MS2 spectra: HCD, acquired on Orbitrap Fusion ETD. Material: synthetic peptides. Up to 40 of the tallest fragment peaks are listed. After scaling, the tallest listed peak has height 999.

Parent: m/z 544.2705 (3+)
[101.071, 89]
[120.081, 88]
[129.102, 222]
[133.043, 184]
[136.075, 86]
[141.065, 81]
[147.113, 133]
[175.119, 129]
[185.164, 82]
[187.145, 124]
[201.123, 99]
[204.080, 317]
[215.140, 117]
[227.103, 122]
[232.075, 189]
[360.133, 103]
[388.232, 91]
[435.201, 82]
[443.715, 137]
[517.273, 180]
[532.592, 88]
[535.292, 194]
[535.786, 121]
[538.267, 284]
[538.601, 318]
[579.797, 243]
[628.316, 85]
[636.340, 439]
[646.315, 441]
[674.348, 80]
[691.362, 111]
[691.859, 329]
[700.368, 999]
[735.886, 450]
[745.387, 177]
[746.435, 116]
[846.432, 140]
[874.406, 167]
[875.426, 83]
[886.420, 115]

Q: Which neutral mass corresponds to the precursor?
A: The neutral mass is 1629.790 Da, from (m/z − 1.00728) × 3.

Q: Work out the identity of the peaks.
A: y(1) at 175.119; y(3) at 388.232; y(4) at 517.273; y(5) at 646.315; y(6) at 745.387; y(9)++ at 579.797; y(10)++ at 636.340; y(11)++ at 700.368; y(12)++ at 735.886; b(2) at 232.075; b(3) at 360.133; b(7) at 886.420; b(7)++ at 443.715; y(11)-H2O++ at 691.362; y(11)-NH3++ at 691.859; b(7)-NH3++ at 435.201; a(1) at 133.043; a(2) at 204.080; prec-H2O+++ at 538.267; prec-NH3+++ at 538.601; Q immonium at 101.071

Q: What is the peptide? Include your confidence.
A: C[Carbamidomethyl]AQLRQEVEENVR, 99%

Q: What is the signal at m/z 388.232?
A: The peak at m/z 388.232 comes from y(3), that is, the last 3 residues (NVR), charge 1+.

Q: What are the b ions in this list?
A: b2, b3 and b7.